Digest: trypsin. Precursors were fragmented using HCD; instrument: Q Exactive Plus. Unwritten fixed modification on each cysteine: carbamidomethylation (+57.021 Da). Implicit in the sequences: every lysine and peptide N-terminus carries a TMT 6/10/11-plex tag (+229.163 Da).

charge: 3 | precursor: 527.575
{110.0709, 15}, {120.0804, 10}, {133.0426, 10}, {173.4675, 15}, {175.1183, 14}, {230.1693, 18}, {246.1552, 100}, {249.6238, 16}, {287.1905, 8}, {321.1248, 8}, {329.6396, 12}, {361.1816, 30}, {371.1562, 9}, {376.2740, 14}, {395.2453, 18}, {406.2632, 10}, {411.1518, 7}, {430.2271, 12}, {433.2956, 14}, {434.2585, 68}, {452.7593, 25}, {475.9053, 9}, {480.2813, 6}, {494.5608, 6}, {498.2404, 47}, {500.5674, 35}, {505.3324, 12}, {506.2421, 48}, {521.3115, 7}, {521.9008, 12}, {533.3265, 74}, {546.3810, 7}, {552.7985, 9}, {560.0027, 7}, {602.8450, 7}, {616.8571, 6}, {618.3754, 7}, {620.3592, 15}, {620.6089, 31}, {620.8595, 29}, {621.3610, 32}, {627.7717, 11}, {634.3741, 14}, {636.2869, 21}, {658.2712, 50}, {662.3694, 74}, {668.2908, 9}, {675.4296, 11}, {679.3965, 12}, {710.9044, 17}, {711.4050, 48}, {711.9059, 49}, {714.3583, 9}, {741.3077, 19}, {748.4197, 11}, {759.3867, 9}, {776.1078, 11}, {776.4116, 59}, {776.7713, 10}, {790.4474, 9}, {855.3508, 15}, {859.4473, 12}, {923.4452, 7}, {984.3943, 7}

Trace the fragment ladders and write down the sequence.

Neutral precursor mass: 1579.703 Da, from m/z 527.575 at charge 3+.

y series, read from the C-terminus, beginning at water plus a proton (19.018):
y1 175.1183: +156.1005 = R
y2 246.1552: +71.0369 = A
y3 361.1816: +115.0264 = D
y4 498.2404: +137.0588 = H
y5 658.2712: +160.0308 = C(+57.02)
Interval from the last y ion to the full peptide (MH+): 922.44 = a gap that this step does not resolve

The b ladder begins at 1.007 (a proton) and is read from the N-terminus:
b1 287.1905: +286.1832 = G with the terminal +229.16
b2 434.2585: +147.0680 = F
b3 533.3265: +99.0680 = V
b4 662.3694: +129.0429 = E
b5 776.4116: +114.0422 = N
b6 923.4452: +147.0336 = M(+15.99)

This spectrum was matched to GFVENM[+15.9949]CHDAR, which has a computed mass of 1579.707 Da.

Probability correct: 99%
Labelled peaks:
* 246.1552 = y2
* 662.3694 = b4
* 533.3265 = b3
* 434.2585 = b2
* 776.4116 = b5
* 658.2712 = y5
* 506.2421 = p-CH4SO^3
* 498.2404 = y4
* 361.1816 = y3
* 741.3077 = y6-CH4SO
* 230.1693 = whole tag
* 249.6238 = y4^2
* 110.0709 = Imm-H
* 855.3508 = y7-CH4SO
* 634.3741 = a4
* 175.1183 = y1
* 521.9008 = p-NH3^3
* 859.4473 = b6-CH4SO
* 505.3324 = a3
* 329.6396 = y5^2
* 748.4197 = a5
* 120.0804 = Imm-F
* 406.2632 = a2
* 133.0426 = Imm-C(cam)
* 668.2908 = b9^2
* 759.3867 = b5-NH3
* 321.1248 = y5-NH3^2
* 287.1905 = b1
* 984.3943 = y8-CH4SO
* 923.4452 = b6